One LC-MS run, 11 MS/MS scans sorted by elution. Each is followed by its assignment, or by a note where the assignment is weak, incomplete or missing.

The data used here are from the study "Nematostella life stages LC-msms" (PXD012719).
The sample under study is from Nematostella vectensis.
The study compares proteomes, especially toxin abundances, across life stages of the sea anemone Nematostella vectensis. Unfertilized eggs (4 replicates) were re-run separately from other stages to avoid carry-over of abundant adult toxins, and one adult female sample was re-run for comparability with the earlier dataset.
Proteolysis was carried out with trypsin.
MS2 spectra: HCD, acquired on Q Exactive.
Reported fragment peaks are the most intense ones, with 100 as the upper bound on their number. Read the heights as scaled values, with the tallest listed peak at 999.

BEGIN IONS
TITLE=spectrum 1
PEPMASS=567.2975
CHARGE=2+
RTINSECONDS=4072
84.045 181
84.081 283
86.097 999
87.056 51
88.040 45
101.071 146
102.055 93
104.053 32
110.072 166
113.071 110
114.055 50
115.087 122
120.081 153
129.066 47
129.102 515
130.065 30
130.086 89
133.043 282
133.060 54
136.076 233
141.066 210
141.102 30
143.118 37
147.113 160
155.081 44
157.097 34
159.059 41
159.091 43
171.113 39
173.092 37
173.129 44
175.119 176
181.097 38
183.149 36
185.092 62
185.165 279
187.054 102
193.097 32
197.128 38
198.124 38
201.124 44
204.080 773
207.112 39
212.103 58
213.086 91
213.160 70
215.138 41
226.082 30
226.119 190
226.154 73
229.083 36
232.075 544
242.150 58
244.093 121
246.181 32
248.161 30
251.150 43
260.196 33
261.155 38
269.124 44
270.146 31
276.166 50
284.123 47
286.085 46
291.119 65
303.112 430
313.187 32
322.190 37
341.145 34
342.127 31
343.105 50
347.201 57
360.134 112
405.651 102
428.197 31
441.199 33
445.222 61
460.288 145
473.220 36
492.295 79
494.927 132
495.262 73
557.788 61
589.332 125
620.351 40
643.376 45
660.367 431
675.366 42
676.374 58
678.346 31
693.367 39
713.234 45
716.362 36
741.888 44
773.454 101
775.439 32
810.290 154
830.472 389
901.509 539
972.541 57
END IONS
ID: C(cam)AAGLAELATR at M+1 - confident
Theoretical neutral mass: 1131.5706 Da
From protein: PCI domain-containing protein (NEMVEDRAFT_v1g189928, A7SHI2)
Residues whose order the peaks leave open: none
Explained peaks: y1+ +R at 175.119, y2+ +T at 276.166, y3+ +A at 347.201, y4+ +L at 460.288, y5+ +E at 589.332, y6+ +A at 660.367, y7+ +L at 773.454, y8+ +G at 830.472, y9+ +A at 901.509, y10+ +A at 972.541, b2+ +C(cam)A at 232.075, b3+ +A at 303.112, b4+ +G at 360.134, b5+ +L at 473.220, b4-H2O+ at 342.127, a1+ at 133.043, a2+ at 204.080, a5+ at 445.222, p-H2O++ at 557.788, AG-CO internal at 101.071, AG internal at 129.066, GL-CO internal at 143.118, AT-H2O internal at 155.081, GL internal at 171.113, AT internal at 173.092, AGL internal at 242.150, AAGL internal at 313.187, E-H2O immonium at 84.045, L/I immonium at 86.097, E immonium at 102.055

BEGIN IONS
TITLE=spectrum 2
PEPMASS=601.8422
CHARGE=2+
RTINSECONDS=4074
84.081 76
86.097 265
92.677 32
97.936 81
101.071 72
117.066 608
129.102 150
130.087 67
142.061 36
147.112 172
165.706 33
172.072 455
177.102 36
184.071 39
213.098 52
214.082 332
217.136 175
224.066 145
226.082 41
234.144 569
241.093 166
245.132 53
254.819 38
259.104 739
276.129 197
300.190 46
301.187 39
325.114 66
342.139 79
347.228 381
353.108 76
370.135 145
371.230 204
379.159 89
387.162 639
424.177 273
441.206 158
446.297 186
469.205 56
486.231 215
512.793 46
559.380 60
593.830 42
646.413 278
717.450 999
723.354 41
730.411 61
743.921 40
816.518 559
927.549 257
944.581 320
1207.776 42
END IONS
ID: (cam)-SNQVASLVISK - leaning
Explained peaks: y1+ +K at 147.112, y2+ +S at 234.144, y3+ +I at 347.228, y4+ +V at 446.297, y5+ +L at 559.380, y6+ +S at 646.413, y7+ +A at 717.450, y8+ +V at 816.518, y9+ +Q at 944.581, b2+ +(cam)-SN at 259.104, b3+ +Q at 387.162, b4+ +V at 486.231, y1-H2O+ at 129.102, y1-NH3+ at 130.087, y9-NH3+ at 927.549, b2-H2O+ at 241.093, b3-NH3+ at 370.135, b4-NH3+ at 469.205, a1+ at 117.066, SLV internal at 300.190, VASL internal at 371.230, K-NH3 immonium at 84.081, L/I immonium at 86.097, Q immonium at 101.071

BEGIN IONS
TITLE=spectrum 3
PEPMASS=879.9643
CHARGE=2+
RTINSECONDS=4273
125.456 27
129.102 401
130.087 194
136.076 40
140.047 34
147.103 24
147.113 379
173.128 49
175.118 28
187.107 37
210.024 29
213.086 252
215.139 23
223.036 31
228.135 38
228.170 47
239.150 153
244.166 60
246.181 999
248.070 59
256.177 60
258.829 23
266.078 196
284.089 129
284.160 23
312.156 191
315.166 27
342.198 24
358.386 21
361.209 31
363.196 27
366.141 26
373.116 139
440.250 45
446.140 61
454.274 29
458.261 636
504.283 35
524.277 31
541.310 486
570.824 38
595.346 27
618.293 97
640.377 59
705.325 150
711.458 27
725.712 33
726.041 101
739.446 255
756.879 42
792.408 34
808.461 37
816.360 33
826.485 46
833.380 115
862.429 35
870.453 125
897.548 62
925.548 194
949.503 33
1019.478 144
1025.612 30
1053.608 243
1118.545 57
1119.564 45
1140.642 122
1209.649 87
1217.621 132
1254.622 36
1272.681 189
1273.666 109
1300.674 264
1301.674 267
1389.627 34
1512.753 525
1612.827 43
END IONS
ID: VRLGDVVSVQSC(cam)PDVK at M+1 - confident
Theoretical neutral mass: 1756.9142 Da
From protein: vesicle-fusing ATPase (NEMVEDRAFT_v1g190325, A7SJ61)
Residues whose order the peaks leave open: V1-R2, L3-D5
Explained peaks: y1+ +K at 147.113, y2+ +V at 246.181, y3+ +D at 361.209, y4+ +P at 458.261, y5+ +C(cam) at 618.293, y6+ +S at 705.325, y7+ +Q at 833.380, y9+ +SV at 1019.478, y10+ +V at 1118.545, y11+ +V at 1217.621, b2+ +VR at 256.177, b5+ +LGD at 541.310, b6+ +V at 640.377, b7+ +V at 739.446, b8+ +S at 826.485, b9+ +V at 925.548, b10+ +Q at 1053.608, b11+ +S at 1140.642, b11++ at 570.824, b12+ +C(cam) at 1300.674, b14+ +PD at 1512.753, b14++ at 756.879, y1-H2O+ at 129.102, y1-NH3+ at 130.087, y2-H2O+ at 228.170, y4-H2O+ at 440.250, y7-NH3+ at 816.360, b2-NH3+ at 239.150, b8-H2O+ at 808.461, b9-H2O++ at 454.274, a9+ at 897.548, a10+ at 1025.612, a12+ at 1272.681, p-H2O++ at 870.453, VS internal at 187.107, PD internal at 213.086, VQ internal at 228.135, SC(cam) internal at 248.070, PDV internal at 312.156, SVQ internal at 315.166, C(cam)PD internal at 373.116, b12+ 13C at 1301.674

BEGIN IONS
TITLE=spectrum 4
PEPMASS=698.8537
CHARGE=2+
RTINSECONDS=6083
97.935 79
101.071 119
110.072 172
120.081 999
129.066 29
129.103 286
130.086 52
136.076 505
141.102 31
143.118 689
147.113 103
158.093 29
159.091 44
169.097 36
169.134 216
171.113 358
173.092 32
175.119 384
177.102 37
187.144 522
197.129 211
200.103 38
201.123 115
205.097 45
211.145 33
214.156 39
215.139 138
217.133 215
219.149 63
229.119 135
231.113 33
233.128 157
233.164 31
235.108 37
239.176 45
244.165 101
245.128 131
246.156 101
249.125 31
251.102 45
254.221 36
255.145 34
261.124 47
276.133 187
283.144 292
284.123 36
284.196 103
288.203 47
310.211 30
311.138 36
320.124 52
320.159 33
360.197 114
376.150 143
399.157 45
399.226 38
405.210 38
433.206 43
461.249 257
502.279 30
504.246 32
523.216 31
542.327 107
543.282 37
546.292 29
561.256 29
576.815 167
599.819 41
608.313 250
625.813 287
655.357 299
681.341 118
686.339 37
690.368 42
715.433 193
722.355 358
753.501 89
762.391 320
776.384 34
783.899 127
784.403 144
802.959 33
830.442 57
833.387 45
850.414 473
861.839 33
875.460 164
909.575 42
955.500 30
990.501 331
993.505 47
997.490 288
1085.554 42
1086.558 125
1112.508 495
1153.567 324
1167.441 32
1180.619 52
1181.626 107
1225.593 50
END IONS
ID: GIIDFQNFTNAR at M+1 - confident
Theoretical neutral mass: 1394.6943 Da
From protein: Protein kintoun (NEMVEDRAFT_v1g211205, A7SEW3)
Residues whose order the peaks leave open: G1-I2
Explained peaks: y1+ +R at 175.119, y2+ +A at 246.156, y3+ +N at 360.197, y4+ +T at 461.249, y5+ +F at 608.313, y6+ +N at 722.355, y7+ +Q at 850.414, y8+ +F at 997.490, y9+ +D at 1112.508, y10+ +I at 1225.593, b2+ +GI at 171.113, b3+ +I at 284.196, b4+ +D at 399.226, b5+ +F at 546.292, y1-NH3+ at 158.093, y7-NH3+ at 833.387, a2+ at 143.118, IDFQ internal at 504.246, Q immonium at 101.071, F immonium at 120.081

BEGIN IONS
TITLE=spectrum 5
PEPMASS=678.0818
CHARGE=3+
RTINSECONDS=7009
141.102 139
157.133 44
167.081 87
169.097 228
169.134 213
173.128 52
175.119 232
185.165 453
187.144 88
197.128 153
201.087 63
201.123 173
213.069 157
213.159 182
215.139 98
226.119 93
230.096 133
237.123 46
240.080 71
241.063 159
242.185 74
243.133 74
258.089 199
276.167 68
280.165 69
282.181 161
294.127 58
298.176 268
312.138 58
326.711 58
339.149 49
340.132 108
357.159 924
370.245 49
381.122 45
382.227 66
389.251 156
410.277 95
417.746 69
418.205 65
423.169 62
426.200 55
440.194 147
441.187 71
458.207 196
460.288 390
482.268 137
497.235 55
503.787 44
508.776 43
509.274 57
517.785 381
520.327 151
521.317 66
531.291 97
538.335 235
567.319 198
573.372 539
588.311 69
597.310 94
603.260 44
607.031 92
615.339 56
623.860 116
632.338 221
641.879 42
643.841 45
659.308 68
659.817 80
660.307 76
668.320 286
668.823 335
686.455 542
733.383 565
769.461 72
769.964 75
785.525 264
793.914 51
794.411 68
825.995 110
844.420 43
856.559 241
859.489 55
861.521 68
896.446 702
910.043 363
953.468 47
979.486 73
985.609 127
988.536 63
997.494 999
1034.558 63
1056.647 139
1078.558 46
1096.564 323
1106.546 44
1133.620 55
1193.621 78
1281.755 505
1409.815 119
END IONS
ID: VLPALKQPQAEAVLLALTR at M+1 - confident
Theoretical neutral mass: 2030.2252 Da
From protein: G-protein coupled receptors family 1 profile domain-containing protein (NEMVEDRAFT_v1g244471, A7SDA7)
Residues whose order the peaks leave open: V1-L2, P8-Q9
Explained peaks: y1+ +R at 175.119, y2+ +T at 276.167, y3+ +L at 389.251, y4+ +A at 460.288, y5+ +L at 573.372, y6+ +L at 686.455, y7+ +V at 785.525, y8+ +A at 856.559, y9+ +E at 985.609, y10+ +A at 1056.647, y12+ +PQ at 1281.755, y13+ +Q at 1409.815, y14++ +K at 769.461, y15++ +L at 825.995, y16++ +A at 861.521, y17++ +P at 910.043, y17+++ at 607.031, b2+ +VL at 213.159, b12++ at 623.860, a2+ at 185.165, LPA internal at 282.181, LKQ internal at 370.245, PALK internal at 410.277, PQAE internal at 426.200, PQAEA internal at 497.235, PALKQ internal at 538.335, y14++ 13C at 769.964

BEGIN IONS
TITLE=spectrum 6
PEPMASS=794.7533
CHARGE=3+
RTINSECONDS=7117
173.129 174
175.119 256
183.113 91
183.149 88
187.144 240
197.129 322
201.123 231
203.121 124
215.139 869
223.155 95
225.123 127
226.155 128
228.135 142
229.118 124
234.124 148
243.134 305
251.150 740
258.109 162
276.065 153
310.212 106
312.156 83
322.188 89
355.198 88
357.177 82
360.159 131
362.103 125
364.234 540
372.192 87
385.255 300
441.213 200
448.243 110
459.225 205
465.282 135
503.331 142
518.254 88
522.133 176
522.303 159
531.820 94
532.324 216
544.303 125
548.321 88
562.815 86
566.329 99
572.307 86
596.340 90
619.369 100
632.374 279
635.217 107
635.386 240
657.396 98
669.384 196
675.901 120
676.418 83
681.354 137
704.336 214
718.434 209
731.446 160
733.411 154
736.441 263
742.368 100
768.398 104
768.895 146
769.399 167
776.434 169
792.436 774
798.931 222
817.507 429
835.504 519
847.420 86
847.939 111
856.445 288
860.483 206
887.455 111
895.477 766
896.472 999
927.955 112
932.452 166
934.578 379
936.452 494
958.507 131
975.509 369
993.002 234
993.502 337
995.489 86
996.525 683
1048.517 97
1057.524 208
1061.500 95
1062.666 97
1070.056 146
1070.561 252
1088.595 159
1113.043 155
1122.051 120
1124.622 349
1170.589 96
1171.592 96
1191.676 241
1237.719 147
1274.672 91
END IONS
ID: ELFSIPKEYWLDEVESLRK at M+1 - confident
Theoretical neutral mass: 2380.2315 Da
From protein: phosphoenolpyruvate carboxykinase (GTP) (NEMVEDRAFT_v1g166171, A7S417)
Residues whose order the peaks leave open: E1-L2, S4-I5, K7-Y9, S16-K19
Explained peaks: y4+ at 503.331, y5+ +E at 632.374, y6+ +V at 731.446, y7+ +E at 860.483, y8+ +D at 975.509, y9+ +L at 1088.595, y10+ +W at 1274.672, y13++ +KEY at 847.939, y14++ +P at 896.472, y16++ +SI at 996.525, y17++ +F at 1070.056, b2+ +EL at 243.134, y14-H2O++ at 887.455, b2-H2O+ at 225.123, b3-H2O+ at 372.192, b4-H2O+ at 459.225, b5-H2O+ at 572.307, a2+ at 215.139, PKE internal at 355.198, PKEYW internal at 704.336, y17++ 13C at 1070.561

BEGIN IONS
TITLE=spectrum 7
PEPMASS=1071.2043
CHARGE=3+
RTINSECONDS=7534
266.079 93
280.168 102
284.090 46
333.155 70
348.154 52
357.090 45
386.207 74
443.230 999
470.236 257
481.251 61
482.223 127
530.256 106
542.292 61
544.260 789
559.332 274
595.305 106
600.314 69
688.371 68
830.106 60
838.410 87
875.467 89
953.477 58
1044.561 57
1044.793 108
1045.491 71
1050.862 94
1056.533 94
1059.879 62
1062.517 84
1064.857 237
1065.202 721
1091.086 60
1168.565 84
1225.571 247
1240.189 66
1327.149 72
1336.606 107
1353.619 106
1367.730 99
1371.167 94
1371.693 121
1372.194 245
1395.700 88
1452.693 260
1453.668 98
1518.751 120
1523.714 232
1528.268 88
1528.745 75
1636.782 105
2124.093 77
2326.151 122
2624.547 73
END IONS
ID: RPTDTQELVQQVLSLATQDSDNPDLRDR at M+1 - fairly confident
Theoretical neutral mass: 3209.5913 Da
From protein: AP complex subunit beta (NEMVEDRAFT_v1g190491, A7SJK8)
Residues whose order the peaks leave open: R1-D4, T5-V12, L13-D19, S20-D21, P23-D24, L25-D27
Explained peaks: y4+ at 559.332, y4++ at 280.168, y6++ +PD at 386.207, y7++ +N at 443.230, y9++ +SD at 544.260, y24++ at 1371.167, b4+ at 470.236, b12+ at 1395.700, b19+ at 2124.093, b21+ +SD at 2326.151, b27++ at 1518.751, b26-NH3++ at 1452.693, a12+ at 1367.730, p-H2O+++ at 1064.857, p-NH3+++ at 1065.202

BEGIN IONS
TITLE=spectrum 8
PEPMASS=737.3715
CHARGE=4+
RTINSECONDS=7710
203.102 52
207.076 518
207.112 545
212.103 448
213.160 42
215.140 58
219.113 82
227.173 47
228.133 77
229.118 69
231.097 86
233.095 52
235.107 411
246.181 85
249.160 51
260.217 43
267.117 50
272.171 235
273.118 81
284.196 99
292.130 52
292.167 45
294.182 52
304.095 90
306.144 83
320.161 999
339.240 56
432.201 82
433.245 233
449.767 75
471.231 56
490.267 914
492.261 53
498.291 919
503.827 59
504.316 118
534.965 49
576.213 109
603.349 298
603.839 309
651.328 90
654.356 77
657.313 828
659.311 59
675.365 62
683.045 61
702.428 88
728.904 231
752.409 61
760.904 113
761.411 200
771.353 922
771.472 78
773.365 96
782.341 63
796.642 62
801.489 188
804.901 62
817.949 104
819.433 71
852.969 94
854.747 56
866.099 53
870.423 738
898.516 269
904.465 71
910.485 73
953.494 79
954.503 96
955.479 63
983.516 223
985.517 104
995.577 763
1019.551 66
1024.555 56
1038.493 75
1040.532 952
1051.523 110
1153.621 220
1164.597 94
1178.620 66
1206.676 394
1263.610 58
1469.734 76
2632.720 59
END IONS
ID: AYASYGFTTVTELAYTPNPPVDEIVVK at M+1 - fairly confident
Theoretical neutral mass: 2944.4746 Da
Residues whose order the peaks leave open: A1-Y2, S4-Y15, P17-N18, P20-V25, V26-K27
Explained peaks: y2+ +VK at 246.181, y8+ at 898.516, y8++ at 449.767, y9+ +P at 995.577, y9++ at 498.291, y11+ +PN at 1206.676, y11++ at 603.839, y12++ +T at 654.356, b2+ +AY at 235.107, b3+ +A at 306.144, y15-NH3++ at 819.433, a2+ at 207.112, PPV internal at 294.182

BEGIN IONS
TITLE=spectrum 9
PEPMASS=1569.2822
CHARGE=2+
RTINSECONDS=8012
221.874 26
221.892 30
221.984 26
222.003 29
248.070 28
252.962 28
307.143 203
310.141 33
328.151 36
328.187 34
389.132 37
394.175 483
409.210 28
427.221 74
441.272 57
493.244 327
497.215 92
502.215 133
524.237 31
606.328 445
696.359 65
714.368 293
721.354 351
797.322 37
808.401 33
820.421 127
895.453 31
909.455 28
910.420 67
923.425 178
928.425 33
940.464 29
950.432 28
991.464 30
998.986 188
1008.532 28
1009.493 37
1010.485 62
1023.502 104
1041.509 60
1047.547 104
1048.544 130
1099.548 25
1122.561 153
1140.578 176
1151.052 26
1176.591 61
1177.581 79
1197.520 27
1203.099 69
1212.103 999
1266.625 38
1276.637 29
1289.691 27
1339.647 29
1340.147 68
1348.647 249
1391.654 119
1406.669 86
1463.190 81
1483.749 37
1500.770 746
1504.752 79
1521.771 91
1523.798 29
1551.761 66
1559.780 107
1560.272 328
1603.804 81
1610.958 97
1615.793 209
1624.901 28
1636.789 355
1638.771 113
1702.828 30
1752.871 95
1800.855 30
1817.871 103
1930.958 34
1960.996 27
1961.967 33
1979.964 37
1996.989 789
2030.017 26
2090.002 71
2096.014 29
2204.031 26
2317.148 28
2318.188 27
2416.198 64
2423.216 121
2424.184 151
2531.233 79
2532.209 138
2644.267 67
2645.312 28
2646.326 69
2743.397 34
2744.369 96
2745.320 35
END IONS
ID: IVIDGTDPETVPFHDPNLENLVDIVSC(cam)K at M+1 - confident
Theoretical neutral mass: 3135.5434 Da
Residues whose order the peaks leave open: I1-D4, G5-D7, P8-E9, P12-F13, P16-N17, C27-K28
Explained peaks: y2+ +C(cam)K at 307.143, y3+ +S at 394.175, y4+ +V at 493.244, y5+ +I at 606.328, y6+ +D at 721.354, y7+ +V at 820.421, y9+ +NL at 1047.547, y10+ +E at 1176.591, y11+ +L at 1289.691, y13+ +PN at 1500.770, y14+ +D at 1615.793, y14++ at 808.401, y15+ +H at 1752.871, y17+ +PF at 1996.989, y17++ at 998.986, y18+ +V at 2096.014, y18++ at 1048.544, y21+ +PET at 2423.216, y21++ at 1212.103, y24++ +GTD at 1348.647, b4+ at 441.272, b7+ +GTD at 714.368, b9+ +PE at 940.464, b10+ +T at 1041.509, b11+ +V at 1140.578, b14+ +PFH at 1521.771, b15+ +D at 1636.789, b18+ +PNL at 1960.996, b19+ +E at 2090.002, b20+ +N at 2204.031, b21+ +L at 2317.148, b22+ +V at 2416.198, b23+ +D at 2531.233, b25+ +IV at 2743.397, y13-NH3+ at 1483.749, y17-NH3+ at 1979.964, y21-H2O++ at 1203.099, y24-H2O++ at 1339.647, y24-NH3++ at 1340.147, b7-H2O+ at 696.359, b10-H2O+ at 1023.502, b11-H2O+ at 1122.561, p-H2O++ at 1559.780, p-NH3++ at 1560.272, SC(cam) internal at 248.070, PET-H2O internal at 310.141, PET internal at 328.151, VID internal at 328.187, DGTD internal at 389.132, PETV internal at 427.221, PFHD internal at 497.215

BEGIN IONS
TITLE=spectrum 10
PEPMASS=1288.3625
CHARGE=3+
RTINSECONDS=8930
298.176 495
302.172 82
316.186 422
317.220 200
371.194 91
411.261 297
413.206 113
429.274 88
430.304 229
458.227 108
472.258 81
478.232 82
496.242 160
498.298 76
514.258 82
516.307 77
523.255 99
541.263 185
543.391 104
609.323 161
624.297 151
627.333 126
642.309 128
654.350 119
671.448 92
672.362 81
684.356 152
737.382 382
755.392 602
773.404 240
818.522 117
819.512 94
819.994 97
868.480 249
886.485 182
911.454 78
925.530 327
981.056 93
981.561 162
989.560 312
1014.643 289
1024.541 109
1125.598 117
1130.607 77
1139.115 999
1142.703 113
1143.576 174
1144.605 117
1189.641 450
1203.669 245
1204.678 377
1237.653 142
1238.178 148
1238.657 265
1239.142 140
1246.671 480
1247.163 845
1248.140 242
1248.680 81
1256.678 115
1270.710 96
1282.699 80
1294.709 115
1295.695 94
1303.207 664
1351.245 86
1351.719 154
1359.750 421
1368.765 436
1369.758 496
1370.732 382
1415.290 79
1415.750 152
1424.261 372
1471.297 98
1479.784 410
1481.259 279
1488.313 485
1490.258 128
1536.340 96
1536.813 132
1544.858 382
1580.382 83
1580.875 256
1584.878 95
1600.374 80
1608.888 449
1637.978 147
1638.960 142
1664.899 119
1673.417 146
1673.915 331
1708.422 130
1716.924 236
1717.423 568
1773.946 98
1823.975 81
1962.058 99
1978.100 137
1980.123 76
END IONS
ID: TITLSEGAIQEILNTPSDQPDRLPEQPVFQILGLK at M+2 - confident
Theoretical neutral mass: 3860.0571 Da
From protein: Replication protein A subunit (NEMVEDRAFT_v1g171280, A7SJL0)
Residues whose order the peaks leave open: T1-I2, P16-D18, P20-D21, R22-L23, P27-V28, G33-K35
Explained peaks: y3+ +GLK at 317.220, y4+ +L at 430.304, y5+ +I at 543.391, y6+ +Q at 671.448, y7+ +F at 818.522, y9+ +PV at 1014.643, y10+ +Q at 1142.703, y12+ +PE at 1368.765, y14+ +RL at 1637.978, y16++ +PD at 925.530, y17+ +Q at 1978.100, y17++ at 989.560, y20++ +PSD at 1139.115, y21++ +T at 1189.641, y22++ +N at 1246.671, y23++ +L at 1303.207, y24++ +I at 1359.750, y25++ +E at 1424.261, y26++ +Q at 1488.313, y27++ +I at 1544.858, y28++ +A at 1580.382, y29++ +G at 1608.888, y30++ +E at 1673.417, y31++ +S at 1716.924, y33++ +TL at 1823.975, b3+ +TIT at 316.186, b4+ +L at 429.274, b5+ +S at 516.307, b8+ +EGA at 773.404, b9+ +I at 886.485, b11+ +QE at 1143.576, b12+ +I at 1256.678, b13+ +L at 1369.758, b15+ +NT at 1584.878, b23++ at 1247.163, b24++ +P at 1295.695, y17-NH3++ at 981.056, y20-NH3++ at 1130.607, y22-H2O++ at 1237.653, y23-NH3++ at 1294.709, y24-NH3++ at 1351.245, y25-NH3++ at 1415.750, y26-NH3++ at 1479.784, y27-NH3++ at 1536.340, y29-NH3++ at 1600.374, y31-NH3++ at 1708.422, b3-H2O+ at 298.176, b4-H2O+ at 411.261, b5-H2O+ at 498.298, b6-H2O+ at 627.333, b7-H2O+ at 684.356, b8-H2O+ at 755.392, b9-H2O+ at 868.480, b11-H2O+ at 1125.598, b12-H2O+ at 1238.657, b16-NH3+ at 1664.899, TLS internal at 302.172, IQE internal at 371.194, QPVF internal at 472.258, y17-NH3++ 13C at 981.561, y28++ 13C at 1580.875, y30++ 13C at 1673.915, y31++ 13C at 1717.423

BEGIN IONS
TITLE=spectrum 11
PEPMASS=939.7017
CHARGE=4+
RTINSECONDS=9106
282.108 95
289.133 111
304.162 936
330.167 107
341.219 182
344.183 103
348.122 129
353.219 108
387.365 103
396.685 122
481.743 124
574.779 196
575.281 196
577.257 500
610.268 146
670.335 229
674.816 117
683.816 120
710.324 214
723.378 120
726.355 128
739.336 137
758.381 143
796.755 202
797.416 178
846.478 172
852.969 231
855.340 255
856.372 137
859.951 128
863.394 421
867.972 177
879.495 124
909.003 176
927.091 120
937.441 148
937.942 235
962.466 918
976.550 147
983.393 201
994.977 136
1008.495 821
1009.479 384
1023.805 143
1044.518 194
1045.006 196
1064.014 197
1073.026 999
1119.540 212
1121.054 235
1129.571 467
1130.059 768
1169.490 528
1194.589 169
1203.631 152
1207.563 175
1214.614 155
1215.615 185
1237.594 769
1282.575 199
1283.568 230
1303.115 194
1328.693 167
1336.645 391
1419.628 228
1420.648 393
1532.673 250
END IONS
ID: C(cam)KYSAPVGVWMSEIGTLNQVIHLWQYDSADER at M+3 - confident
Theoretical neutral mass: 3751.7763 Da
From protein: NIPSNAP domain-containing protein (NEMVEDRAFT_v1g186249, A7S6D8)
Residues whose order the peaks leave open: C1-K2, Y3-A5, P6-G8, T16-L17, N18-I21, Y26-D27, S28-D30, E31-R32
Explained peaks: y2+ +ER at 304.162, y5+ +SAD at 577.257, y7+ +YD at 855.340, y8+ +Q at 983.393, y9+ +W at 1169.490, y10+ +L at 1282.575, y11+ +H at 1419.628, y11++ at 710.324, y15++ at 937.441, y17++ +TL at 1044.518, y18++ +G at 1073.026, y19++ +I at 1129.571, y21++ +SE at 1237.594, y22++ +M at 1303.115, b2+ +C(cam)K at 289.133, b5+ +YSA at 610.268, b8+ +PVG at 863.394, b9+ +V at 962.466, b9++ at 481.743, b10++ +W at 574.779, b12++ +MS at 683.816, y18-H2O++ at 1064.014, y19-NH3++ at 1121.054, b12-H2O++ at 674.816, b13-H2O++ at 739.336, SEI internal at 330.167, QVI internal at 341.219, MSE internal at 348.122, PVGV internal at 353.219, PVGVWM internal at 670.335, b10++ 13C at 575.281, y15++ 13C at 937.942, y10+ 13C at 1283.568